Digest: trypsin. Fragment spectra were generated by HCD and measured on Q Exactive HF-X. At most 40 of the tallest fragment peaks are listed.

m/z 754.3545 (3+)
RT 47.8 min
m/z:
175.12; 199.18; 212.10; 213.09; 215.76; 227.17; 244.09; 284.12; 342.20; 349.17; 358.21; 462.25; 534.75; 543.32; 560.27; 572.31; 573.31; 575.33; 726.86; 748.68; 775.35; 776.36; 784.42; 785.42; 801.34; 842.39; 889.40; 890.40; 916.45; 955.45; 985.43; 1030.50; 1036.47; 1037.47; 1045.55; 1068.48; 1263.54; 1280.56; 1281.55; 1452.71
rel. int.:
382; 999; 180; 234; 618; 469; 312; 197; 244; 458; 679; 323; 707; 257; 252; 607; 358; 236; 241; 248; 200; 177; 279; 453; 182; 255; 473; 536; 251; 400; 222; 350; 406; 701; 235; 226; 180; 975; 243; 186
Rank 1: KYEDIC(+57.02)PSTHNMNVPNVSR (highly likely, 90%)
Molecular formula: C94H149N29O32S2
Calculated mass: 2260.0365 Da
Precursor mass error: +2.3 ppm
Bond coverage: 7 of 18
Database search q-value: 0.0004
Observed mass: 2260.042 Da
Stretches of unproven order: K1-Y2, E3-C6, P7-H10, N13-V14, P15-S18
Peaks accounted for:
y1	175.12
y5	572.31
y7	785.42
y8	916.45
y9	1030.50
y13	1452.71
y13(2+)	726.86
y17(2+)	985.43
parent-NH3(3+)	748.68